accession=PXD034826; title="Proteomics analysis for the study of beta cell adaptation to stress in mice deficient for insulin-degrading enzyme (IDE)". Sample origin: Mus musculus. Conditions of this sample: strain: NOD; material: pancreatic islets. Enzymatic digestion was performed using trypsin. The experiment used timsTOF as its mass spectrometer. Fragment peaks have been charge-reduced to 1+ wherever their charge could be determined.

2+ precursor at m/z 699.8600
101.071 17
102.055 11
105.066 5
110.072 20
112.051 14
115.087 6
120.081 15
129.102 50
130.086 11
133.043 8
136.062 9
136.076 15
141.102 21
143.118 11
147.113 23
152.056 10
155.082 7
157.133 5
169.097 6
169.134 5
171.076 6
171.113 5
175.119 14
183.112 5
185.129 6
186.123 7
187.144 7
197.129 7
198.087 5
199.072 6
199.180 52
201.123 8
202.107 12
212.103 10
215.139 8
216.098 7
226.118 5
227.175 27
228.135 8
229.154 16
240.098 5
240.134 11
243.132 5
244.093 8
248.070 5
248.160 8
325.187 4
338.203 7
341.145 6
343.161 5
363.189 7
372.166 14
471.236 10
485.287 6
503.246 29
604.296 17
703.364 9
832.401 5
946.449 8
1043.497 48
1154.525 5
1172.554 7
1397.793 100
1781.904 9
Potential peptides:
1) IIEPNEVTPSGDK (0.99)
Monoisotopic mass: 1397.7038 Da
Matched intensity: 39%
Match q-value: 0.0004
Source protein: Xaa-Pro aminopeptidase 1 (Xpnpep1, Q3UE92)
Location: 24-36
Organism: Mus musculus
Stretches of unproven order: P9-D12
Matched peaks:
imm E 102.06
y1-H2O+ 129.10
y1-NH3+ 130.09
y1+ 147.11
a2+ 199.18
b2+ 227.18
b3-H2O+ 338.20
int EPN 341.15
int NEV 343.16
y5+ 503.25
y6+ 604.30
y7+ 703.36
y8+ 832.40
y9+ 946.45
y10+ 1043.50
y11-H2O+ 1154.53
y11+ 1172.55